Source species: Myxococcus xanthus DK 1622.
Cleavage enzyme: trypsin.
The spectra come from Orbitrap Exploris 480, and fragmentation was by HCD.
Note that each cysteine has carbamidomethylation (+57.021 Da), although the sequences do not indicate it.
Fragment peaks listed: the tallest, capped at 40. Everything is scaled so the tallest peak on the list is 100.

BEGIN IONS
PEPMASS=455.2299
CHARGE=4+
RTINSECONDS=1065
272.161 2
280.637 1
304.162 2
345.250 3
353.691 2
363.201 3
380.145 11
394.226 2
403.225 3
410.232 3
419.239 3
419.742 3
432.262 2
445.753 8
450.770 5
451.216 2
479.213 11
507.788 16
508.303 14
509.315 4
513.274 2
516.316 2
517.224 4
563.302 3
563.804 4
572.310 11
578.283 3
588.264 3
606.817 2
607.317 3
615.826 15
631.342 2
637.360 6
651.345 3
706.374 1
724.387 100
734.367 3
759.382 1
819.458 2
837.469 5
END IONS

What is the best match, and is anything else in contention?
DGKSEASENIRDIVER, 0.99

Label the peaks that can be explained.
- 304.162: y2
- 516.316: y4
- 631.342: y5
- 394.226: y6++
- 450.770: y7++
- 507.788: y8++
- 572.310: y9++
- 615.826: y10++
- 651.345: y11++
- 759.382: y13++
- 517.224: b5
- 588.264: b6
- 563.302: y9-H2O++
- 606.817: y10-H2O++
- 607.317: y10-NH3++
- 563.804: y9-H2O++ isotope
Likely co-fragmented peptide: ALSEYVVK, 2+, precursor 454.76. Ions: b3 272.161, y3 345.250, y5 637.360, y6 724.387, y7 837.469